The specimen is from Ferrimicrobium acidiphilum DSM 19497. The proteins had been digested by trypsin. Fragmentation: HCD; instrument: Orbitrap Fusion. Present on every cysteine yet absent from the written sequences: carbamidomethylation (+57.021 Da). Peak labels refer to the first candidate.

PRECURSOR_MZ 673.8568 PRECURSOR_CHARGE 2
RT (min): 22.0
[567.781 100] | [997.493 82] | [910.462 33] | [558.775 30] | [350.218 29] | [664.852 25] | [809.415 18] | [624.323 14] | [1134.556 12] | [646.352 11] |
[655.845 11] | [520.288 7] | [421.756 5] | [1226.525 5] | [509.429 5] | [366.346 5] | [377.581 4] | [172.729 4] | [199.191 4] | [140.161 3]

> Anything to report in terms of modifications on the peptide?
Negative.

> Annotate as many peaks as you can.
| m/z | ion |
|---|---|
| 567.781 | y10(2+) |
| 997.493 | y9 |
| 910.462 | y8 |
| 558.775 | y10-18(2+) |
| 350.218 | b3 |
| 664.852 | prec-18(2+) |
| 809.415 | y7 |
| 624.323 | y11(2+) |
| 1134.556 | y10 |
| 646.352 | y6 |
| 520.288 | b5-18 |

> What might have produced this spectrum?
VLHSTYASEALR
Reliability: 99%

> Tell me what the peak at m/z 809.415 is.
The ion y7 accounts for m/z 809.415: the last 7 residues (YASEALR), charge 1+.

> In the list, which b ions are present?
b3.